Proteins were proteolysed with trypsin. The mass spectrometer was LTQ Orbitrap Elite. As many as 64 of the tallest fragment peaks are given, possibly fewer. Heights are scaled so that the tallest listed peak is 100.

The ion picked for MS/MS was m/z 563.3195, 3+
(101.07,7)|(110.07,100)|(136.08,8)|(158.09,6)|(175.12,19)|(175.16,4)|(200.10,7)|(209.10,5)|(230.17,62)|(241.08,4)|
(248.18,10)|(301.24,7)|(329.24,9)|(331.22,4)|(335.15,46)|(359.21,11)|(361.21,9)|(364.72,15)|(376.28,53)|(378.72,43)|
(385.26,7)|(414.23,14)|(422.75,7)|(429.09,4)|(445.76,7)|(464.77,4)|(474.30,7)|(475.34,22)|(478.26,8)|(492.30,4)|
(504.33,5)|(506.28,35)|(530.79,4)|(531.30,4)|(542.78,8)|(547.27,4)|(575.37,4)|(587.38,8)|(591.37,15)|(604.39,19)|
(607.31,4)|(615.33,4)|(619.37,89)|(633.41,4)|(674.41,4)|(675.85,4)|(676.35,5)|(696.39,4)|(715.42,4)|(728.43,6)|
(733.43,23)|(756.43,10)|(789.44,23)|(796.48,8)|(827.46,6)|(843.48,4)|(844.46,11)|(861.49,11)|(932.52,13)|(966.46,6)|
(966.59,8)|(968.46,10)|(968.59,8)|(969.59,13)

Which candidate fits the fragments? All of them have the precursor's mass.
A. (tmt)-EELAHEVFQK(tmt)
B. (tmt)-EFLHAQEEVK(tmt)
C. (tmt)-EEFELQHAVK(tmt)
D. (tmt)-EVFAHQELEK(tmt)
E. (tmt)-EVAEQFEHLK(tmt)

Choose B, (tmt)-EFLHAQEEVK(tmt). Matched fragment ions of the b and y series: 3 for A, 16 for B, 4 for C, 2 for D and 2 for E.

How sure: near certain, 99%
Ions assigned:
101.07 imm(Q)
110.07 imm(H)
200.10 internal-AQ
209.10 internal-HA
230.17 whole tag
331.22 a1
359.21 b1
376.28 y1
378.72 b4^2+
414.23 b5^2+
475.34 y2
478.26 b6^2+
506.28 b2
542.78 b7^2+
591.37 a3
604.39 y3
607.31 b8^2+
619.37 b3
715.42 y4-H2O
728.43 a4
733.43 y4
756.43 b4
827.46 b5
843.48 y5-H2O
844.46 y5-NH3
861.49 y5
932.52 y6